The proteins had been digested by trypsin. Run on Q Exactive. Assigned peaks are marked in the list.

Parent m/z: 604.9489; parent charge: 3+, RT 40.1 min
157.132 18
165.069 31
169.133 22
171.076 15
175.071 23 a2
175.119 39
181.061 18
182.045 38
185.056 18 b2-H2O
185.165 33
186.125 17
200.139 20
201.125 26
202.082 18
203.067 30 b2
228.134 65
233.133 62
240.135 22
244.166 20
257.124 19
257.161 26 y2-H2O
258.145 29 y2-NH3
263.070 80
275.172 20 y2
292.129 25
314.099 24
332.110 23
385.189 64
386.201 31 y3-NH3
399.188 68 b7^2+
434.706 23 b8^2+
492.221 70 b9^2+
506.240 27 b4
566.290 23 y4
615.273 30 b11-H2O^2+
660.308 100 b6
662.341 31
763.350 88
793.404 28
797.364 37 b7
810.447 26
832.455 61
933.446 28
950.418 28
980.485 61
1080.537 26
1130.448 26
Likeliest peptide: DSFRPGHADYTYQQK
Confidence: 99%
Modifications: none; Monoisotopic mass: 1811.8227 Da; Share of listed intensity explained: 34%; Bonds covered: 8 of 14; Precursor neutral mass: 1811.825 Da